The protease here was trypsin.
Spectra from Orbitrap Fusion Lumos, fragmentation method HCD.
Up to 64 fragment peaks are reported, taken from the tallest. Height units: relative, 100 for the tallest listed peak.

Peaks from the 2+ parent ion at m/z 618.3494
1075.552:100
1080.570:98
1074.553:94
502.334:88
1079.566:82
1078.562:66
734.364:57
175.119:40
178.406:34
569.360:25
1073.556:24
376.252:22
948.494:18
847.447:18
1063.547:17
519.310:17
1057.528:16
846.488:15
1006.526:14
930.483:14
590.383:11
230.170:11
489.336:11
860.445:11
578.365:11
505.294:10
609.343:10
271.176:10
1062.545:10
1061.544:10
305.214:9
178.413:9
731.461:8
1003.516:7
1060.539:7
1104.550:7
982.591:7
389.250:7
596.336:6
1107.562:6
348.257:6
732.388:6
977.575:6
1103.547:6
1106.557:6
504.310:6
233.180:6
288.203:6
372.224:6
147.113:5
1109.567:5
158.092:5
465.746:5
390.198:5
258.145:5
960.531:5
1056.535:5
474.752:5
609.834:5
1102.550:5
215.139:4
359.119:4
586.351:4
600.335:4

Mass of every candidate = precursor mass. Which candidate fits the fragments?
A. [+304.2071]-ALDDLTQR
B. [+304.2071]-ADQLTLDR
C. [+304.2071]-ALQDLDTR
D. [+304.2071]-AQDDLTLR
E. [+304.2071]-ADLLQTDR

Result: D, [+304.2071]-AQDDLTLR. b and y ions matched to peaks: 4 for A, 3 for B, 5 for C, 11 for D and 3 for E.

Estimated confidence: confident, 99%
Annotation:
158.09 y1-17
175.12 y1
271.18 y2-17
288.20 y2
305.21 intact tag
348.26 a1
359.12 internal QDD
372.22 y3-17
376.25 b1
389.25 y3
502.33 y4
504.31 b2
600.34 y5-17
609.34 parent-18^2
609.83 parent-17^2
732.39 y6
734.36 b4
847.45 b5
860.45 y7
930.48 b6-18
948.49 b6